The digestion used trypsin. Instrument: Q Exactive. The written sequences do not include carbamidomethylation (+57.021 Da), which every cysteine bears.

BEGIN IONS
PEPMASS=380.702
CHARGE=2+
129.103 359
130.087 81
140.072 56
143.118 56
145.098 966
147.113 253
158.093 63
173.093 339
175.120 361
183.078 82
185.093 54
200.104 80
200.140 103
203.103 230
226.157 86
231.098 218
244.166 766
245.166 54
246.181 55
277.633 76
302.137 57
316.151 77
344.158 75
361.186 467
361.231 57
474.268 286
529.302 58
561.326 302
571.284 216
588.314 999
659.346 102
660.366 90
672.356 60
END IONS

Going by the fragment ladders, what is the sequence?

Since the precursor at m/z 380.702 has charge 2+, its neutral mass is 759.389 Da.

With water plus a proton (19.018) as the starting point, the y ladder from the C-terminus reads:
y1 175.120: +156.102 = R
y ion 361.186: +186.066 = a gap that could be W, or A + D, or E + G
y ion 474.268: +113.082 = L/I
y ion 588.314: +114.046 = N
y ion 659.346: +71.032 = A
MH+ minus the last y ion: 101.05 = T

That gives TANL(186.066 Da)R; these steps do not settle the rest. L = Leu or Ile.

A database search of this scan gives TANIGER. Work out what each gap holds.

GE weighs 186.064, for the gap of 186.066.
Total: 759.388 Da calculated, 759.389 Da from the precursor.

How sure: 99%
Annotation: y1 (175.120), y3 (361.186), y4 (474.268), y5 (588.314), y6 (659.346), b2 (173.093), y1-NH3 (158.093), y3-NH3 (344.158), y5-NH3 (571.284), a2 (145.098)